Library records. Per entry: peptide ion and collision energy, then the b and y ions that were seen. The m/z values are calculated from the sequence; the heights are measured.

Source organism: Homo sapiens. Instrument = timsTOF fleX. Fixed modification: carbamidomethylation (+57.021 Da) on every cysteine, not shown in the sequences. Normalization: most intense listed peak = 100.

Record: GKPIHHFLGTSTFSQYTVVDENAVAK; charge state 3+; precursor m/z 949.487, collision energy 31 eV
{712.3568, 100} <y13++> / {746.3679, 10} <y7> / {817.4468, 60} <b7> / {845.4363, 68} <y8> / {901.4547, 69} <b16++> / {1045.5524, 48} <y10> / {1051.0469, 37} <b19++> / {1208.6157, 100} <y11>

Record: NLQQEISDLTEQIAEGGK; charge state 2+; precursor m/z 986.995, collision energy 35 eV
{356.1928, 59} <b3> / {390.1983, 100} <y4> / {461.2354, 95} <y5> / {574.3195, 64} <y6> / {613.2940, 98} <b5> / {702.3781, 80} <y7> / {726.3781, 87} <b6> / {813.4101, 47} <b7> /
{831.4207, 64} <y8> / {928.4371, 99} <b8> / {932.4683, 68} <y9> / {1041.5211, 47} <b9> / {1045.5524, 39} <y10> / {1142.5688, 64} <b10> / {1160.5793, 60} <y11> / {1247.6113, 54} <y12> /
{1271.6113, 33} <b11> / {1360.6954, 49} <y13> / {1399.6699, 27} <b12>

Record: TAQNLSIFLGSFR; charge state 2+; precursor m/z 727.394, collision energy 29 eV
{415.1936, 68} <b4> / {466.2408, 75} <y4> / {528.2776, 100} <b5> / {579.3250, 94} <y5> / {726.3933, 50} <y6> / {728.3937, 36} <b7> / {839.4774, 38} <y7> / {926.5094, 81} <y8> /
{1039.5935, 36} <y9>

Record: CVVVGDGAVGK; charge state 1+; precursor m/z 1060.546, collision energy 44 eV
{431.2613, 93} <y5> / {603.3097, 71} <y7> / {758.3502, 54} <b8> / {801.4465, 97} <y9> / {857.4186, 100} <b9> / {914.4400, 42} <b10>

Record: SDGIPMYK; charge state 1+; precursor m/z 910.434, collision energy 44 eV
{260.0877, 15} <b3> / {470.2245, 32} <b5> / {538.2694, 100} <y4> / {601.2650, 60} <b6> / {708.3749, 34} <y6> / {764.3284, 29} <b7> / {823.4019, 31} <y7>

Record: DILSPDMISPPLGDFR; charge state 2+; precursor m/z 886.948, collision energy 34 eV
{429.2344, 100} <b4> / {772.3546, 65} <b7> / {801.4254, 83} <y7> / {885.4387, 66} <b8> / {888.4574, 86} <y8> / {972.4706, 62} <b9> / {1001.5414, 78} <y9> / {1132.5819, 63} <y10>

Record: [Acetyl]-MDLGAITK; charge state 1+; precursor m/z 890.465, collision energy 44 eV
{361.2445, 75} <y3> / {402.1693, 68} <b3> / {459.1908, 100} <b4> / {489.3031, 32} <y5> / {530.2279, 68} <b5> / {602.3872, 64} <y6> / {643.3120, 38} <b6> / {717.4141, 100} <y7> /
{744.3597, 12} <b7>

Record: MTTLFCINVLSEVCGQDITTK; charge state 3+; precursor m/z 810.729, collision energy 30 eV
{349.2082, 52} <y3> / {447.2272, 27} <b4> / {462.2922, 39} <y4> / {511.2528, 52} <y9++> / {575.7740, 82} <y10++> / {577.3192, 45} <y5> / {594.2956, 24} <b5> / {619.2901, 100} <y11++> /
{675.8321, 45} <y12++> / {705.3777, 15} <y6> / {754.3262, 48} <b6> / {762.3992, 44} <y7> / {782.3878, 44} <y14++> / {867.4103, 48} <b7> / {922.4299, 38} <y8> / {981.4532, 23} <b8> /
{992.4794, 100} <y17++> / {1021.4983, 44} <y9> / {1080.5216, 64} <b9> / {1150.5409, 20} <y10> / {1193.6057, 52} <b10> / {1237.5729, 41} <y11> / {1280.6377, 27} <b11> / {1350.6570, 43} <y12> /
{1409.6803, 25} <b12> / {1508.7488, 37} <b13>

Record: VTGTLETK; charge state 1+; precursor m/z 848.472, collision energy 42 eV
{359.1925, 100} <b4> / {377.2031, 82} <y3> / {472.2766, 91} <b5> / {490.2871, 58} <y4> / {601.3192, 72} <b6> / {702.3668, 81} <b7> / {749.4040, 48} <y7>

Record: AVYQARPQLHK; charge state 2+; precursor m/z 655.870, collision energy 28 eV
{334.1761, 79} <b3> / {622.3671, 52} <y5> / {689.3729, 100} <b6> / {778.4683, 12} <y6> / {849.5054, 54} <y7> / {977.5639, 72} <y8>

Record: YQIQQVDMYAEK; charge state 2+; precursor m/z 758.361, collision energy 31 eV
{292.1292, 100} <b2> / {347.1925, 82} <y3> / {405.2133, 50} <b3> / {510.2558, 47} <y4> / {533.2719, 52} <b4> / {641.2963, 44} <y5> / {661.3304, 34} <b5> / {756.3232, 63} <y6> /
{760.3988, 61} <b6> / {855.3917, 33} <y7> / {875.4258, 49} <b7> / {983.4503, 100} <y8> / {1006.4662, 29} <b8> / {1111.5088, 68} <y9> / {1169.5295, 25} <b9> / {1224.5929, 43} <y10>

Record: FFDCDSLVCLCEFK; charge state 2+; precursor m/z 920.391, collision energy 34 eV
{583.2545, 100} <y4> / {772.2607, 20} <b6> / {856.3692, 47} <y6> / {885.3447, 44} <b7> / {955.4376, 38} <y7> / {984.4131, 36} <b8> / {1144.4438, 24} <b9>